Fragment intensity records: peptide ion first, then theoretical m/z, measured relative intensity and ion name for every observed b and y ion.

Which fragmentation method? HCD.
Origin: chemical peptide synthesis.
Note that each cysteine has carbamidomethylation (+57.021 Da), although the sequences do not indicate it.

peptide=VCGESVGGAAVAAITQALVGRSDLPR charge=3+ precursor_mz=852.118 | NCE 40
175.119 28 <y1>
260.106 37 <b2>
272.172 25 <y2>
317.128 17 <b3>
385.256 100 <y3>
446.170 5 <b4>
500.283 3 <y4>
506.799 1 <y9(2+)>
533.202 3 <b5>
542.317 2 <y10(2+)>
587.315 6 <y5>
606.346 2 <y11(2+)>
656.870 3 <y12(2+)>
713.412 3 <y13(2+)>
743.416 1 <y6>
748.931 5 <y14(2+)>
784.449 15 <y15(2+)>
800.437 3 <y7>
833.984 8 <y16(2+)>
869.502 13 <y17(2+)>
905.021 7 <y18(2+)>
933.531 16 <y19(2+)>
962.042 73 <y20(2+)>
1011.576 17 <y21(2+)>
1012.590 11 <y9>
1055.092 23 <y22(2+)>
1083.627 2 <y10>
1119.614 4 <y23(2+)>
1148.124 21 <y24(2+)>
1211.686 2 <y11>
1312.733 4 <y12>
1425.817 2 <y13>
1496.854 2 <y14>
1567.891 2 <y15>

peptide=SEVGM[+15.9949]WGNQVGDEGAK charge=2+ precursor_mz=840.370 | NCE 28
147.113 8 <y1>
217.082 59 <b2>
275.171 24 <y3>
316.150 22 <b3>
373.172 21 <b4>
404.214 16 <y4>
519.241 17 <y5>
520.207 25 <b5>
576.262 75 <y6>
580.770 12 <y11(2+)>
654.288 19 <y12(2+)>
675.331 42 <y7>
682.799 17 <y13(2+)>
732.333 51 <y14(2+)>
917.432 31 <y9>
974.454 100 <y10>
1160.533 80 <y11>
1307.568 14 <y12>
1364.590 37 <y13>

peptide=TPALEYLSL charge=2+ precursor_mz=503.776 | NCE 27
132.102 83 <y1>
219.134 100 <y2>
270.145 8 <b3>
512.271 15 <b5>
675.335 47 <b6>
788.419 32 <b7>
875.451 14 <b8>

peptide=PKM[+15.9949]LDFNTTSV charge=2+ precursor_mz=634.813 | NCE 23
118.086 24 <y1>
205.118 100 <y2>
226.155 13 <b2>
306.166 32 <y3>
407.214 12 <y4>
482.234 26 <b8(2+)>
486.274 20 <b4>
521.257 17 <y5>
532.758 55 <b9(2+)>
576.274 88 <b10(2+)>
601.301 33 <b5>
668.325 14 <y6>
748.370 27 <b6>
783.352 5 <y7>
862.413 33 <b7>
963.460 51 <b8>
1043.471 6 <y9>
1064.508 82 <b9>

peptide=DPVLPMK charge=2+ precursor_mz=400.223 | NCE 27
147.113 20 <y1>
213.087 20 <b2>
278.153 10 <y2>
294.183 3 <y5(2+)>
312.155 24 <b3>
342.709 65 <y6(2+)>
375.206 100 <y3>
425.239 7 <b4>
488.290 53 <y4>
522.292 3 <b5>
587.359 46 <y5>
684.411 5 <y6>

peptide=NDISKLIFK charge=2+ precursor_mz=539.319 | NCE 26
147.113 26 <y1>
230.077 71 <b2>
294.181 38 <y2>
343.161 34 <b3>
368.242 1 <y6(2+)>
407.265 12 <y3>
424.784 31 <y7(2+)>
430.193 7 <b4>
482.297 36 <y8(2+)>
520.349 17 <y4>
558.288 4 <b5>
648.444 12 <y5>
671.372 11 <b6>
735.476 100 <y6>
784.456 22 <b7>
848.560 53 <y7>
931.525 16 <b8>
963.587 8 <y8>

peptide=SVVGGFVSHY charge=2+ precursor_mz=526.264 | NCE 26
182.081 3 <y1>
187.108 70 <b2>
286.176 13 <b3>
319.140 8 <y2>
343.198 3 <b4>
355.169 1 <y6(2+)>
400.219 1 <b5>
406.172 11 <y3>
433.214 36 <y8(2+)>
482.748 1 <y9(2+)>
505.241 9 <y4>
547.287 1 <b6>
646.356 1 <b7>
652.309 7 <y5>
709.330 23 <y6>
766.352 93 <y7>
865.420 100 <y8>

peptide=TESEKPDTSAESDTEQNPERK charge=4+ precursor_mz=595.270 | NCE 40
147.113 34 <y1>
231.098 51 <b2>
265.158 15 <y4(2+)>
303.214 27 <y2>
386.209 12 <y6(2+)>
501.254 17 <y8(2+)>
529.309 100 <y4>
558.768 12 <y9(2+)>
643.352 53 <y5>
702.323 19 <y12(2+)>
745.840 20 <y13(2+)>
771.411 54 <y6>
787.347 16 <b7>
900.453 21 <y7>
902.403 33 <y16(2+)>
1001.501 14 <y8>
1116.528 15 <y9>
1203.560 22 <y10>

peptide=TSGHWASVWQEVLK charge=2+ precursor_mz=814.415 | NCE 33
147.113 43 <y1>
189.087 3 <b2>
246.108 1 <b3>
260.197 59 <y2>
359.265 25 <y3>
383.167 100 <b4>
413.696 1 <b8(2+)>
488.308 26 <y4>
506.735 12 <b9(2+)>
569.247 56 <b5>
570.765 20 <b10(2+)>
616.366 20 <y5>
635.286 24 <b11(2+)>
640.284 47 <b6>
684.820 2 <b12(2+)>
691.864 23 <y11(2+)>
720.375 10 <y12(2+)>
727.316 18 <b7>
763.891 5 <y13(2+)>
802.446 39 <y6>
826.384 44 <b8>
901.514 13 <y7>
988.546 46 <y8>
1012.464 22 <b9>
1059.583 75 <y9>
1140.522 11 <b10>
1245.663 62 <y10>
1269.565 25 <b11>
1368.633 11 <b12>
1382.722 2 <y11>
1439.743 2 <y12>
1481.717 3 <b13>

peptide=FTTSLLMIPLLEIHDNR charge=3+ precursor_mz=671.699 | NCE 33
175.119 3 <y1>
249.123 19 <b2>
271.128 2 <y4(2+)>
289.162 30 <y2>
327.670 2 <y5(2+)>
350.171 1 <b3>
392.191 1 <y6(2+)>
404.189 7 <y3>
437.203 2 <b4>
448.733 9 <y7(2+)>
505.275 5 <y8(2+)>
541.248 19 <y4>
550.287 2 <b5>
553.801 79 <y9(2+)>
610.343 15 <y10(2+)>
654.332 18 <y5>
663.371 1 <b6>
675.864 5 <y11(2+)>
732.406 4 <y12(2+)>
783.374 23 <y6>
794.412 1 <b7>
832.464 1 <y14(2+)>
896.458 22 <y7>
933.511 1 <y16(2+)>
1009.543 8 <y8>
1106.595 100 <y9>
1219.679 9 <y10>
1350.720 6 <y11>
1463.804 1 <y12>

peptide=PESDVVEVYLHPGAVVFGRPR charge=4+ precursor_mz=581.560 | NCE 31
175.119 1 <y1>
227.103 27 <b2>
272.172 2 <y2>
314.135 5 <b3>
316.685 1 <y5(2+)>
352.542 3 <y10(3+)>
366.219 1 <y6(2+)>
398.228 9 <y11(3+)>
415.753 1 <y7(2+)>
429.162 11 <b4>
435.923 2 <y12(3+)>
451.272 1 <y8(2+)>
479.783 5 <y9(2+)>
485.294 2 <y4>
490.277 7 <y13(3+)>
523.300 8 <y14(3+)>
528.230 10 <b5>
528.309 100 <y10(2+)>
566.314 7 <y15(3+)>
596.839 40 <y11(2+)>
599.337 12 <y16(3+)>
627.298 6 <b6>
632.360 5 <y17(3+)>
632.363 5 <y5>
634.812 6 <b11(2+)>
653.381 25 <y12(2+)>
670.702 2 <y18(3+)>
699.713 9 <y19(3+)>
734.912 39 <y13(2+)>
742.727 2 <y20(3+)>
747.367 1 <b14(2+)>
756.341 10 <b7>
784.446 24 <y14(2+)>
846.436 1 <b16(2+)>
848.968 34 <y15(2+)>
855.409 8 <b8>
898.502 19 <y16(2+)>
948.036 2 <y17(2+)>
958.558 1 <y9>
1005.550 1 <y18(2+)>
1018.473 4 <b9>
1055.611 3 <y10>
1131.557 2 <b10>